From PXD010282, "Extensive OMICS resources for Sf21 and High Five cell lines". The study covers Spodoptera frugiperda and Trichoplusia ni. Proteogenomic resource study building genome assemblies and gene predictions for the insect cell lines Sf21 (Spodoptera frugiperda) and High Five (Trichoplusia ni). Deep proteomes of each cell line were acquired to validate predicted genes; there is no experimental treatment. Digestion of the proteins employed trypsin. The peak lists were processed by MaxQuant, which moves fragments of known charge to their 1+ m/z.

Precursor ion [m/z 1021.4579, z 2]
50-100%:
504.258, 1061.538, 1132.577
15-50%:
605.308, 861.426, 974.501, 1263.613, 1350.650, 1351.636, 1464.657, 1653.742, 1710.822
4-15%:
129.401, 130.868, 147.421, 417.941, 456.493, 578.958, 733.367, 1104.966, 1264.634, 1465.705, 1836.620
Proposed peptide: NSMGSTNSMASLQQTPMTR
Confidence in the match: secure, 99%
Competing matches: -
Modified residues: none
Calculated monoisotopic mass: 2040.9027 Da
Share of listed intensity explained: 66%
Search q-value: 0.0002
Protein: Bestrophin homolog (LOC113508386, A0A7E5X1W5)
Location: 444-462
Order not fixed by the main ion series: N1-N7, P16-R19
Peak identities: 504.258 = y4+, 605.308 = y5+, 733.367 = y6+, 861.426 = y7+, 974.501 = y8+, 1061.538 = y9+, 1132.577 = y10+, 1263.613 = y11+, 1350.650 = y12+